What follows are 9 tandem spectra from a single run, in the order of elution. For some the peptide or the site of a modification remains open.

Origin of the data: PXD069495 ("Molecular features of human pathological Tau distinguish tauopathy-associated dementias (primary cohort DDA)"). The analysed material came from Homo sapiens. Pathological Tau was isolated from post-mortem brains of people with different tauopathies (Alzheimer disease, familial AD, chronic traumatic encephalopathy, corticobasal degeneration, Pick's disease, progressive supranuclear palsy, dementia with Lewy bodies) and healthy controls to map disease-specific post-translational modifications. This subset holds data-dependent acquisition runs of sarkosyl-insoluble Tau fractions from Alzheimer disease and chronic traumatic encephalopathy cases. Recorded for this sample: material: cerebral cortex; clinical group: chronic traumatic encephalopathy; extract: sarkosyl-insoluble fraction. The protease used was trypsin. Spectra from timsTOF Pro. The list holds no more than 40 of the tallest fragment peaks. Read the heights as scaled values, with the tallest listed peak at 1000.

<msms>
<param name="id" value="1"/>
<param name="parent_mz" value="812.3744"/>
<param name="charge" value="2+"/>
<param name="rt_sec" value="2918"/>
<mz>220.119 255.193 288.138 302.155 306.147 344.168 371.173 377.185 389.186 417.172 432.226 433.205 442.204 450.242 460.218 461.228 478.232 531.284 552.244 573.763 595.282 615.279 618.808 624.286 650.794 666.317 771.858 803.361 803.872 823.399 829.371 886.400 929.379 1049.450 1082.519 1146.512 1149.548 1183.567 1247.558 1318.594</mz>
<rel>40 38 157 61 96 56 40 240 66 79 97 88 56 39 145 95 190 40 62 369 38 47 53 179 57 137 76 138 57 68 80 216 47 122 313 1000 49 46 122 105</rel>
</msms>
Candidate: ASFATPYGYAM(+15.99)ETAK (99%)
Explained peaks:
- b3-H2O, 288.138
- b3, 306.147
- b4, 377.185
- b5-H2O, 460.218
- b5, 478.232
- PYGYA internal, 552.244
- y10²⁺, 573.763
- y5, 595.282
- y11-H2O²⁺, 615.279
- y11²⁺, 624.286
- y12-H2O²⁺, 650.794
- y6, 666.317
- precursor-H2O²⁺, 803.361
- precursor-NH3²⁺, 803.872
- y7, 829.371
- y8, 886.400
- y9, 1049.450
- y10-CH4SO, 1082.519
- y10, 1146.512
- y11-CH4SO, 1183.567
- y11, 1247.558
- y12, 1318.594

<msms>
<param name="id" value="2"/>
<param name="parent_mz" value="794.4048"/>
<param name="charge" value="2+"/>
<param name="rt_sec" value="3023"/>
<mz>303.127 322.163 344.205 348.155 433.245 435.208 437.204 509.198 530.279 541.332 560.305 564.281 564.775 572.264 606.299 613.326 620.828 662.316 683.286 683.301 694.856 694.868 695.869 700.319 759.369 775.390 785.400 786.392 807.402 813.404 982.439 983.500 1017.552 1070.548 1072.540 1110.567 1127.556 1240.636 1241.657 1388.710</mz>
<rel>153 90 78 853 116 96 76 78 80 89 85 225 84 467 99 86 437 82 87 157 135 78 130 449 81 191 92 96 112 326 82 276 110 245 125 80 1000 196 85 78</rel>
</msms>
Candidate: AEFLGSGLLQHNC(+71.04)K (99%)
Explained peaks:
- b3, 348.155
- y3, 435.208
- y10²⁺, 564.281
- y4, 572.264
- y11²⁺, 620.828
- b7, 662.316
- y5-NH3, 683.286
- y5, 700.319
- b8, 775.390
- precursor-H2O²⁺, 785.400
- y6, 813.404
- y8, 983.500
- y9, 1070.548
- y10, 1127.556
- y11, 1240.636

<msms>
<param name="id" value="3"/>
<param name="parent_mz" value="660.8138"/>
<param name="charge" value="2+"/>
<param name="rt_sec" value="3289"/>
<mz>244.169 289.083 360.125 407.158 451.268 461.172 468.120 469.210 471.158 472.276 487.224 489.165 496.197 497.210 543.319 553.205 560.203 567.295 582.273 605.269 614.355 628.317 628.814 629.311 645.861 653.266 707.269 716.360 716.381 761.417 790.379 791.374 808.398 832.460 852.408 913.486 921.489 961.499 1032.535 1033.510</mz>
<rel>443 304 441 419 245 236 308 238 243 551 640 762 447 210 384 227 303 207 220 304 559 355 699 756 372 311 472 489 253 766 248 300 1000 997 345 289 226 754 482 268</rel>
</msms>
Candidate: (+42.01)-MDAEAEDKTLR (90%)
Explained peaks:
- b2, 289.083
- b3, 360.125
- a4, 461.172
- b4-H2O, 471.158
- b4, 489.165
- b5, 560.203
- y6, 761.417
- y7, 832.460
- y8, 961.499
- y9, 1032.535

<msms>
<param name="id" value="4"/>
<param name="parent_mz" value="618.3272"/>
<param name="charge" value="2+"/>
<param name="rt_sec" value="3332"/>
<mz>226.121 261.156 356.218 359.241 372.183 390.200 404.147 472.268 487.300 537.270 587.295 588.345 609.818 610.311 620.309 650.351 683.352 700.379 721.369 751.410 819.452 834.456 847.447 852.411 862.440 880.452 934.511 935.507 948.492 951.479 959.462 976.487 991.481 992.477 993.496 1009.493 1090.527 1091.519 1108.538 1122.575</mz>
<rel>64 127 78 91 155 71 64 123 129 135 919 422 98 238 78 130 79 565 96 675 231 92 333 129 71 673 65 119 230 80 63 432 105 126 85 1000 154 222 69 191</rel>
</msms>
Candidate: LLEEYTQLAR (90%)
Explained peaks:
- b3, 356.218
- y3, 359.241
- y4, 487.300
- y5, 588.345
- precursor-NH3²⁺, 609.818
- y6, 751.410
- y7-H2O, 862.440
- y7, 880.452
- y8-H2O, 991.481
- y8-NH3, 992.477
- y8, 1009.493
- y9, 1122.575
Likely also present: RAPFDLFENK, charge 2, m/z 618.82; its peaks: y2 261.156, y3 390.200, b4 472.268, y4 537.270, b5 587.295, y5 650.351, b6 700.379, b7 847.447, b8 976.487, b9 1090.527

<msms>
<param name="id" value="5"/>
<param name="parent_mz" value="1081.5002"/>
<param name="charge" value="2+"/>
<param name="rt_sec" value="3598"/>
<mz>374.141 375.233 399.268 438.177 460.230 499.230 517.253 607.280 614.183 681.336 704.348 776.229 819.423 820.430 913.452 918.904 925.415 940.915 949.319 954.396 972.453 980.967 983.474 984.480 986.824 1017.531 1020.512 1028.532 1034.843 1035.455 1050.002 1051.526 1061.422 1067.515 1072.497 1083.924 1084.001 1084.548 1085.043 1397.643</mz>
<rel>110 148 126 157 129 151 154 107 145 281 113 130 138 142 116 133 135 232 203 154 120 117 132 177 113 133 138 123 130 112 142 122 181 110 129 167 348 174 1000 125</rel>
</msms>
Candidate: (-17.03)-QAHLC(+71.04)VLASNC(+71.04)DEPM(+15.99)YVK (60%)
Explained peaks:
- b7, 819.423
- b7+i, 820.430
- precursor-H2O²⁺, 1072.497

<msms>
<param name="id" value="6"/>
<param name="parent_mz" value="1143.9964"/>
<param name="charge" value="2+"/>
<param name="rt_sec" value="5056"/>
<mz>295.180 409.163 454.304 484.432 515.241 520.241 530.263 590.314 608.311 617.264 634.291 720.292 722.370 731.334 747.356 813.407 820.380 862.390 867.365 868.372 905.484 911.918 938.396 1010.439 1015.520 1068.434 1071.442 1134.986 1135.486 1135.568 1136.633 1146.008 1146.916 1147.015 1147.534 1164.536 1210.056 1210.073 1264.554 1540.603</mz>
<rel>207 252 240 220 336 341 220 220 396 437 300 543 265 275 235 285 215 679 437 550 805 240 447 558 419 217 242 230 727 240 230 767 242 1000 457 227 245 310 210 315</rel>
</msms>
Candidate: QDYINLDESEAAAFDDEWR (90%)
Explained peaks:
- b4, 520.241
- b5-NH3, 617.264
- b5, 634.291
- y5, 720.292
- b6, 747.356
- b7, 862.390
- y6, 867.365
- y7, 938.396
- y18-NH3²⁺, 1071.442
- precursor-H2O²⁺, 1134.986
- precursor-NH3²⁺, 1135.486
- y13, 1540.603

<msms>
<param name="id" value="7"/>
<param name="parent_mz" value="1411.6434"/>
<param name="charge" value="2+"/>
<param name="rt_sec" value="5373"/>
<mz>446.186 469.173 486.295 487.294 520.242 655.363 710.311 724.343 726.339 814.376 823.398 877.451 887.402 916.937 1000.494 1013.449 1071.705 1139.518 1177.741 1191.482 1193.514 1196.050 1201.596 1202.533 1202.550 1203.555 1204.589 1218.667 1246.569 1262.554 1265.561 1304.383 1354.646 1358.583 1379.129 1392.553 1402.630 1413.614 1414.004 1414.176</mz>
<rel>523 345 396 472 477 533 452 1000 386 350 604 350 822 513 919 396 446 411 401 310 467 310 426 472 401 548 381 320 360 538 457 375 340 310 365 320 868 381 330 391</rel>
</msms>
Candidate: DQAVEAQAC(+71.04)YSLGNTYTLLQDYER (60%)
Explained peaks:
- y5, 710.311
- y6, 823.398
- y20-H2O²⁺, 1196.050
- precursor-H2O²⁺, 1402.630

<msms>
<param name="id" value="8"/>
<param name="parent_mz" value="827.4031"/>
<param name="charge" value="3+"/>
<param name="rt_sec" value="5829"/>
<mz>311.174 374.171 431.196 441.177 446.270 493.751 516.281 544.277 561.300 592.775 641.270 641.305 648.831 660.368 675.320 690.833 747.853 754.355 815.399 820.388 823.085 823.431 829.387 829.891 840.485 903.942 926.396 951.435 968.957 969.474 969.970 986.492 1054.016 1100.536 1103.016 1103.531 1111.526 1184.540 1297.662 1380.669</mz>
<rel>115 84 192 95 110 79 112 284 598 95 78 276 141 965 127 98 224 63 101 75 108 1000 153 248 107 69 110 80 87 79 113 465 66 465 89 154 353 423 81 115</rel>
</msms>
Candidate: FGELLNHTGMLGEMQSVSVSSTR (45%)
Explained peaks:
- y13²⁺, 690.833
- y14-NH3²⁺, 747.853
- b15²⁺, 829.891
- y17²⁺, 903.942
- b9, 969.474
- b10, 1100.536
- b21²⁺, 1103.016
- y13, 1380.669

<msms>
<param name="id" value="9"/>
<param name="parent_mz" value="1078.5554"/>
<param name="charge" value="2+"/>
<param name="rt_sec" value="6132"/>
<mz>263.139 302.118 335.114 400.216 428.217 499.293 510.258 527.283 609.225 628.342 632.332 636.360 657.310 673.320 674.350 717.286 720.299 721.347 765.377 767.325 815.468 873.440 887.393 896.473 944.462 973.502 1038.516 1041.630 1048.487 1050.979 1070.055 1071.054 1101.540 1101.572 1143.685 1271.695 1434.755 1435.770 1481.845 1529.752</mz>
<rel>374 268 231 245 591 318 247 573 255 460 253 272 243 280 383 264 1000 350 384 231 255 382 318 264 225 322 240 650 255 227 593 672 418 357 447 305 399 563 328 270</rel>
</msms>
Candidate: WAGLSIGQEIEVSLYTFDK (90%)
Explained peaks:
- y4, 510.258
- b6, 628.342
- y5, 673.320
- y7, 873.440
- b10-NH3, 1038.516
- precursor-NH3²⁺, 1070.055
- y9, 1101.540